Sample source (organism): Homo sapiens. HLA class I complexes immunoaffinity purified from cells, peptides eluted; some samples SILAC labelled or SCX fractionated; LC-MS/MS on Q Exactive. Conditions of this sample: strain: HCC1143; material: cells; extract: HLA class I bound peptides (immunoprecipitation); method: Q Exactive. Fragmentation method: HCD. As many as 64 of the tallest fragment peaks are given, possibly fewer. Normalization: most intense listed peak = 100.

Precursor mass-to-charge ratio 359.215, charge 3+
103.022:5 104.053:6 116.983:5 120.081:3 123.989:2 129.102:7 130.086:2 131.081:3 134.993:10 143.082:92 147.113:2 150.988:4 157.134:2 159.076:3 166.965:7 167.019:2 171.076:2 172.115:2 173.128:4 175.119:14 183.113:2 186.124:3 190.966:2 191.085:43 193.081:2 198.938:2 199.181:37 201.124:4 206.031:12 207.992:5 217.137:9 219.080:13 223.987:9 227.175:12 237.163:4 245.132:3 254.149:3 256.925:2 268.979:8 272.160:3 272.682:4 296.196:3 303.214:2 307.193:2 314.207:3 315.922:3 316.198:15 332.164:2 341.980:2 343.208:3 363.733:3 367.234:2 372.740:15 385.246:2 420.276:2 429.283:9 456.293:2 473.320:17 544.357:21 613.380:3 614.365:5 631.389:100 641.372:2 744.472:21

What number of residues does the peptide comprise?
A total of 10 residues.

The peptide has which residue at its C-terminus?
That is arginine (R).

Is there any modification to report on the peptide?
The answer is no.

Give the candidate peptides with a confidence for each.
SMLLSAIGKR (prob. 0.99)

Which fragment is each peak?
| m/z | ion |
|---|---|
| 104.053 | immonium M |
| 131.081 | internal SA-CO |
| 159.076 | internal SA |
| 173.128 | internal LS-CO |
| 175.119 | y(1)+ |
| 183.113 | internal LS-H2O |
| 186.124 | internal GK |
| 191.085 | a(2)+ |
| 199.181 | internal LL-CO |
| 201.124 | internal LS |
| 217.137 | internal ML-CO |
| 219.080 | b(2)+ |
| 227.175 | internal LL |
| 237.163 | y(4)++ |
| 245.132 | internal ML |
| 254.149 | internal LSA-H2O |
| 272.160 | internal LSA |
| 272.682 | y(5)++ |
| 296.196 | internal LLS-H2O |
| 303.214 | y(2)+ |
| 307.193 | y(6)-H2O++ |
| 314.207 | internal LLS |
| 316.198 | y(6)++ |
| 332.164 | b(3)+ |
| 343.208 | y(3)-NH3+ |
| 363.733 | y(7)-H2O++ |
| 372.740 | y(7)++ |
| 385.246 | internal LLSA |
| 420.276 | y(8)-H2O++ |
| 429.283 | y(8)++ |
| 456.293 | y(4)-NH3+ |
| 473.320 | y(4)+ |
| 544.357 | y(5)+ |
| 613.380 | y(6)-H2O+ |
| 614.365 | y(6)-NH3+ |
| 631.389 | y(6)+ |
| 744.472 | y(7)+ |